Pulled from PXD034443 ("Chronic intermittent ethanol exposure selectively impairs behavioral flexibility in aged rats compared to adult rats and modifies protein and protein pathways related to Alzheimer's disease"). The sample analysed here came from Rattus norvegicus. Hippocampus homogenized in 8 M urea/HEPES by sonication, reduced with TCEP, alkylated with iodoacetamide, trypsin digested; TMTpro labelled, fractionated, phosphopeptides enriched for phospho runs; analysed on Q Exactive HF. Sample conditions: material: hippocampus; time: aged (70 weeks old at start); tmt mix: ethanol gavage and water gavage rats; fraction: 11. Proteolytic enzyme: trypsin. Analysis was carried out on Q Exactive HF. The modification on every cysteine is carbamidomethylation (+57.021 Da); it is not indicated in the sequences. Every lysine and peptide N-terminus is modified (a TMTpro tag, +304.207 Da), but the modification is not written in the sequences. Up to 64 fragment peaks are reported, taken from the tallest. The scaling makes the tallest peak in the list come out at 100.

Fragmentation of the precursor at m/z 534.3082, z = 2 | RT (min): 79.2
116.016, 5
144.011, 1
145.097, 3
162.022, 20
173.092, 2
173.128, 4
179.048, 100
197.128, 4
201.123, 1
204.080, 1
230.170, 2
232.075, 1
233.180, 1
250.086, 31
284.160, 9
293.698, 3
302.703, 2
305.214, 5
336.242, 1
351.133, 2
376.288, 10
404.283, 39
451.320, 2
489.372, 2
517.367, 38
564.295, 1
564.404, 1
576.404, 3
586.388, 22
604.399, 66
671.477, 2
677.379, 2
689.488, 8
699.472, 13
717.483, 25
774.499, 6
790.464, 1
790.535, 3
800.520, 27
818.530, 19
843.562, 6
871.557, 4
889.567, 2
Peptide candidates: {"VISLTAC": "99%"}
PTMs: only the fixed ones
Molecular formula: C40[13C]7H83N9[15N]2O14S
Theoretical neutral mass: 1066.6017 Da
Share of listed intensity explained: 86%
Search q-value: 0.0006
Protein match: Thy-1 membrane glycoprotein (Thy1, P01830)
Protein positions: 22-28
Neutral mass: 1066.602 Da
Residues whose order the peaks leave open: none
Matched peaks: 179.048 is y1 | 250.086 is y2 | 351.133 is y3 | 404.283 is b1 | 517.367 is b2 | 604.399 is b3 | 717.483 is b4 | 818.530 is b5 | 889.567 is b6 | 232.075 is y2-H2O | 586.388 is b3-H2O | 699.472 is b4-H2O | 800.520 is b5-H2O | 871.557 is b6-H2O | 376.288 is a1 | 489.372 is a2 | 576.404 is a3 | 689.488 is a4 | 790.535 is a5 | 145.097 is TA-CO internal | 173.092 is TA internal | 173.128 is IS-CO internal | 201.123 is IS internal | 305.214 is intact tag